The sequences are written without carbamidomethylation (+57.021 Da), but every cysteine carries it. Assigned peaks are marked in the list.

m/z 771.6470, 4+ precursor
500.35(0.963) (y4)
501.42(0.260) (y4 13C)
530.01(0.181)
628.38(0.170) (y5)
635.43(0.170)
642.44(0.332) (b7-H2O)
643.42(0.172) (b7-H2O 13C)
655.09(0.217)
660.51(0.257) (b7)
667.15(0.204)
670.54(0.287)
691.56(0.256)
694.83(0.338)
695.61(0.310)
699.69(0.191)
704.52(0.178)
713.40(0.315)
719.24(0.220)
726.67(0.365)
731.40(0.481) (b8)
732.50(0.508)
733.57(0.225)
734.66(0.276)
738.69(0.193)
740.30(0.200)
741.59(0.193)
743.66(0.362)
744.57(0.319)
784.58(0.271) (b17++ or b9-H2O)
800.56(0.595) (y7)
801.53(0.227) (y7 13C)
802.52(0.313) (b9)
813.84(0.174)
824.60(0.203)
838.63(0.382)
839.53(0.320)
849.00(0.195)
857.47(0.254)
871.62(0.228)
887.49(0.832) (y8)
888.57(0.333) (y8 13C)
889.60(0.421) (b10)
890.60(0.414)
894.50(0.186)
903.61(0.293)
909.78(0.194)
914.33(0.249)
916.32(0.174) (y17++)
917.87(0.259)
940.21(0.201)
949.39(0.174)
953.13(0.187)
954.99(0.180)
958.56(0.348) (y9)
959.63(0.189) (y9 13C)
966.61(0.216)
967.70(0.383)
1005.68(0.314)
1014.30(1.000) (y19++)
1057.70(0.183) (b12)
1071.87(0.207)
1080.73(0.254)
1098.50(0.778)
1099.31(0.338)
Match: TMATAALAASPAPVSNLQGPYLASGDQPLDR - 0.90
PTMs: none
Formula: C133H215N37O45S
Calculated monoisotopic mass: 3082.5393 Da
Mass error: +6.3 ppm
Cleavages seen: 11 of 30
Order taken from the database: T1-L7, P11-A12, P13-V14, S15-L22, G25-D26, P28-R31

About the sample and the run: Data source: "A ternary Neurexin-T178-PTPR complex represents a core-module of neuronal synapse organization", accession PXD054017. The study covers Mus musculus and Rattus norvegicus. Sample details: material: brain membrane fraction; treatment: affinity purification with anti-CAC1E; method: Orbitrap Elite, CID top10. The protein sample was treated with trypsin for digestion. Acquired with CID fragmentation. Fragment m/z values are accurate only to about 0.5.